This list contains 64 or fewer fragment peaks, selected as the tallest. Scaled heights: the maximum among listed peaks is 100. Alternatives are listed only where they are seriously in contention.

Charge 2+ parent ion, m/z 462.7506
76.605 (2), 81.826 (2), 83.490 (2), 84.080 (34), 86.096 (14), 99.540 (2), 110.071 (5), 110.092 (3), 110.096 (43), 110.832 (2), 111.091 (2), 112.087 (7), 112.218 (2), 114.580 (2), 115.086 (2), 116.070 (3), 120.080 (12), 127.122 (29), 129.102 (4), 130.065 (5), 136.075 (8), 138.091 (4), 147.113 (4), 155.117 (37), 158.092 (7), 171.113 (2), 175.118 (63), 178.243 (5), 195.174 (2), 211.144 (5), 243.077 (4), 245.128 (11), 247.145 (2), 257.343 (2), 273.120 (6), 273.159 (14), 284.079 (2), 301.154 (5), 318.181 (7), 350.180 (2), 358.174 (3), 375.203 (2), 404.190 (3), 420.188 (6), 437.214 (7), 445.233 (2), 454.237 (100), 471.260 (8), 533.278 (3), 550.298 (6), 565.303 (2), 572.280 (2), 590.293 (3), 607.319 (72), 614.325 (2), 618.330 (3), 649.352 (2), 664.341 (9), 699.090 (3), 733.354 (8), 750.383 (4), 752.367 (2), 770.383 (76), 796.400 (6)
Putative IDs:
1. (+26.02)-KYGLFDR - 90%
Modifications: an acetaldehyde adduct on the N-terminus | Mass error: +0.2 ppm | Intensity explained: 76% | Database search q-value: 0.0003 | Measured neutral mass: 923.487 Da | Order not fixed by the main ion series: F5-D6
Fragment assignments: parent-17^2+ (454.237); y6 (770.383); y5 (607.319); y1 (175.118); b1 (155.117); immonium K-17 (84.080); a1 (127.122); immonium L/I (86.096); immonium F (120.080); immonium Y (136.075); b6-17 (733.354); b4-17 (471.260); y3 (437.214); immonium R-17 (112.087); b2 (318.181); y1-17 (158.092); y2-17 (273.120); y3-17 (420.188); y4 (550.298); b2-17 (301.154); b6 (750.383); b5-17 (618.330); y4-17 (533.278); b3-17 (358.174); y5-17 (590.293); GL internal (171.113); y6-18 (752.367); b3 (375.203)

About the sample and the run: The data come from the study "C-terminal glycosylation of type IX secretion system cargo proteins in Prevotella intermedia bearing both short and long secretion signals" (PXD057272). Taxon: Prevotella intermedia ATCC 25611 = DSM 20706. Conditions of this sample: strain: ATCC 25611; medium: brain-heart infusion and tryptic soy broth with hemin, vitamin K and cysteine; time: 24 h growth. Peptides were generated by digestion with trypsin. Measurements were performed with Orbitrap Fusion Lumos as the instrument.